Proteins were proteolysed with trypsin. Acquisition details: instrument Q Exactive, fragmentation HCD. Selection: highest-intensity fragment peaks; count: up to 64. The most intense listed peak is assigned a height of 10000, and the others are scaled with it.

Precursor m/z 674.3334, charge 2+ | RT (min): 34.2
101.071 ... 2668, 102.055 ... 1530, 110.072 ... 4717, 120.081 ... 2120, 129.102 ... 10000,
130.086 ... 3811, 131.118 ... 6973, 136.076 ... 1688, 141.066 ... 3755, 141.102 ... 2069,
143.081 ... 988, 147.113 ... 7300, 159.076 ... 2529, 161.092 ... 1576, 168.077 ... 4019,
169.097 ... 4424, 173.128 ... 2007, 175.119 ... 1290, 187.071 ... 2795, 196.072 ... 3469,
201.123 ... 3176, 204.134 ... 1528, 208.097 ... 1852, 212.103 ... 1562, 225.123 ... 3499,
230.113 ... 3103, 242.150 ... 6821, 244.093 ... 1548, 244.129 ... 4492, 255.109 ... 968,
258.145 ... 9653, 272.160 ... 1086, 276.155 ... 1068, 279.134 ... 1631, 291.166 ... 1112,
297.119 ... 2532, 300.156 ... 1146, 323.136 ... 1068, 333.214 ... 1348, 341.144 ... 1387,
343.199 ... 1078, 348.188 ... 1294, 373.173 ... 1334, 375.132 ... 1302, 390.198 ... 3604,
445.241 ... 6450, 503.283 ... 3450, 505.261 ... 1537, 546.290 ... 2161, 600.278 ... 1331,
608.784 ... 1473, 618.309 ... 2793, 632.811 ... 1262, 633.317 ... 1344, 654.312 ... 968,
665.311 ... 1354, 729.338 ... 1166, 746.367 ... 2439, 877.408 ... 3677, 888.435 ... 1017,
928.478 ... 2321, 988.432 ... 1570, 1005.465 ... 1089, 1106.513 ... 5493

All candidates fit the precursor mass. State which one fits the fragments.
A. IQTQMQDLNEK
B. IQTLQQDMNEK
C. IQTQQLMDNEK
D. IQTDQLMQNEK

Choice A, IQTQMQDLNEK.

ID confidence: firm
Interpreted peaks:
101.071	imm(Q)
102.055	imm(E)
129.102	y1-H2O
130.086	y1-NH3
147.113	y1
225.123	b2-NH3
242.150	b2
258.145	y2-H2O
276.155	y2
343.199	b3
373.173	y3-NH3
375.132	int MQD
390.198	y3
503.283	y4
608.784	y10-H2O²⁺
618.309	y5
729.338	y6-NH3
746.367	y6
877.408	y7
988.432	y8-NH3
1005.465	y8
1106.513	y9